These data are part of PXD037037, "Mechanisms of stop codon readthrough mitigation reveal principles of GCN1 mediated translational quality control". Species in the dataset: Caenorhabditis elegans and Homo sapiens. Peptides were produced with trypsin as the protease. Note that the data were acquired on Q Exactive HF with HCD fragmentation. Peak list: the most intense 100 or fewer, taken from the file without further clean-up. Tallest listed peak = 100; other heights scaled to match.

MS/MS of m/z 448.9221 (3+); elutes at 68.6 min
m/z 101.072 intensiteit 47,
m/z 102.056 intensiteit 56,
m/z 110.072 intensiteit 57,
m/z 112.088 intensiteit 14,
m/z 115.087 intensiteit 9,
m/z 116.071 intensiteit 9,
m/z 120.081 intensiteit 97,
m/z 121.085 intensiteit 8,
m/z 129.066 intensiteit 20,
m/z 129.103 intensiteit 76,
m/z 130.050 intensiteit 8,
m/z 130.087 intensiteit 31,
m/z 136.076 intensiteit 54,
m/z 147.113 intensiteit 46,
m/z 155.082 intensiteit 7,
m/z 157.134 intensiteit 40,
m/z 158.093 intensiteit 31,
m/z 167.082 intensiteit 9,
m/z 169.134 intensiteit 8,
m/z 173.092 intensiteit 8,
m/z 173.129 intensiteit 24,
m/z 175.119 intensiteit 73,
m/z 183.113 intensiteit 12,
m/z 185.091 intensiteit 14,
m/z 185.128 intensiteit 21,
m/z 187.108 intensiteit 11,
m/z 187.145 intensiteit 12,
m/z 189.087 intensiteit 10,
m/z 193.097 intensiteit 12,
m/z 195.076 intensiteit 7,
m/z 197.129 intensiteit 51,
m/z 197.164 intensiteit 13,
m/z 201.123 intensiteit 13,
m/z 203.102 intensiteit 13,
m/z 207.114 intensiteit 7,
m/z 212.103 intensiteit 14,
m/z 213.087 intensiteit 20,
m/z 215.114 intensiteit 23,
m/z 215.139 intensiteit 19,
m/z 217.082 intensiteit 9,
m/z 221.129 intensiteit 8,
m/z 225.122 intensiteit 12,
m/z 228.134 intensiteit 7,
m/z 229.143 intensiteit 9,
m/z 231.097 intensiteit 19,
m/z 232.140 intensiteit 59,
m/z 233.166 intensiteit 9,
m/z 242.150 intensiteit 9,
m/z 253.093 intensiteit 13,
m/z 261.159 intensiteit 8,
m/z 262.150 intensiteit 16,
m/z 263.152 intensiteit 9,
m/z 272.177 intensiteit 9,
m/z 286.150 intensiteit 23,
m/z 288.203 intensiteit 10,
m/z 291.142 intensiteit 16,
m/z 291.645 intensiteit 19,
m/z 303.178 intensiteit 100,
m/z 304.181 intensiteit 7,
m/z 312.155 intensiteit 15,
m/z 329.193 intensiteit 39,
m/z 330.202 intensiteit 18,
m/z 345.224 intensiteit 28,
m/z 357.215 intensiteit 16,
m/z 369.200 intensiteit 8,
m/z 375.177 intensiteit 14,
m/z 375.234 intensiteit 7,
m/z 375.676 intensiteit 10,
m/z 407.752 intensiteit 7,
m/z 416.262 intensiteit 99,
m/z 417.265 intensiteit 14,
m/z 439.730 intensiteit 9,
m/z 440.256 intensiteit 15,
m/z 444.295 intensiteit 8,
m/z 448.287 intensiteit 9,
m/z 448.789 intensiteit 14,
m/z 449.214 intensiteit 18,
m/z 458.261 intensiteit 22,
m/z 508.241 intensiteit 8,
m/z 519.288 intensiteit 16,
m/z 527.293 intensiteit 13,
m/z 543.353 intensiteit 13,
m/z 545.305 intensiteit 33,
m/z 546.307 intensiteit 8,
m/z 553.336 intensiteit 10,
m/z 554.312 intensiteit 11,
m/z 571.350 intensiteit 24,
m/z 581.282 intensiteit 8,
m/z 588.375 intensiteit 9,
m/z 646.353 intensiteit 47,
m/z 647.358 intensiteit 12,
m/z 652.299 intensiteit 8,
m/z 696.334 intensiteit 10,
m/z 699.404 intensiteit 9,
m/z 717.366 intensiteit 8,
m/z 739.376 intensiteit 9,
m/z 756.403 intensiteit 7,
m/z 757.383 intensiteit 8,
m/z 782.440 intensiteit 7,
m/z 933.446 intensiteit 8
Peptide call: KLDTLQTEIAGR
Posterior probability: 0.99
Calculated mass: 1343.7409 Da
Precursor error: +2.7 ppm
Intensity explained: 39%
Protein: Spectrin beta chain (sma-1, G5EFW3)
Species: Caenorhabditis elegans
Measured neutral mass: 1343.744 Da
Peak assignments:
101.072 immonium Q
102.056 immonium E
112.088 immonium R-NH3
158.093 y1-NH3
175.119 y1
215.114 y2-NH3
232.140 y2
242.150 internal IAG
286.150 y3-NH3
303.178 y3
304.181 y3 M+1
357.215 b3
416.262 y4
417.265 y4 M+1
458.261 b4
527.293 y5-H2O
543.353 a5
545.305 y5
546.307 y5 M+1
553.336 b5-H2O
571.350 b5
646.353 y6
647.358 y6 M+1
699.404 b6
756.403 y7-H2O
757.383 y7-NH3
782.440 b7-H2O